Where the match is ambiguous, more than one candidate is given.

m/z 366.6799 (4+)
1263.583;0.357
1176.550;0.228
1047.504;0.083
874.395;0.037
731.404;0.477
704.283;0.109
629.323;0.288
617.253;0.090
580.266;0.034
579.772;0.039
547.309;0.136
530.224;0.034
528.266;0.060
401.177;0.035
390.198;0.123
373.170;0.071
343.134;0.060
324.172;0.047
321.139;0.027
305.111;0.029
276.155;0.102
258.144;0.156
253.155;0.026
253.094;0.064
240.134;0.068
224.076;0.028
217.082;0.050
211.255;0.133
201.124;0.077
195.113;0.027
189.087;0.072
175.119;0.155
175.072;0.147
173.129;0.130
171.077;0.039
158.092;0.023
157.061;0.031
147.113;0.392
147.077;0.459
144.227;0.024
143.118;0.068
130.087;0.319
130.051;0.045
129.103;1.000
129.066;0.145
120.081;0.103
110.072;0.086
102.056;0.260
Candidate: LSSEERDEKNEK (confidence 99%)
Modified residues: none
Precursor error: +0.4 ppm
Explained intensity: 57%
Backbone bonds with an ion: 7 of 11
Source protein: Putative cysteine desulfurase IscS 1 (iscS1, O34599)
Observed mass: 1462.690 Da
Order not fixed by the main ion series: L1-S2, E5-D7, E8-K9
Fragment matches: imm(E) (102.056), y_1-H2O (129.103), y_1-NH3 (130.087), y_1 (147.113), a_2 (173.129), b_2 (201.124), y_2-H2O (258.144), y_2 (276.155), y_5(2+) (324.172), y_3-NH3 (373.170), y_3 (390.198), ERD internal (401.177), EERD internal (530.224), y_9-H2O(2+) (579.772), y_9-NH3(2+) (580.266), y_5-H2O (629.323), y_8 (1047.504), y_9 (1176.550), y_10 (1263.583)

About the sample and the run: Source organism: Bacillus subtilis subsp. subtilis str. 168. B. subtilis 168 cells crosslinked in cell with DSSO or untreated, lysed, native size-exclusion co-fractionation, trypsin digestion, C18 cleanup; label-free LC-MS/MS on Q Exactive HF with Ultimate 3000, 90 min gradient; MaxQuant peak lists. The digestion used trypsin.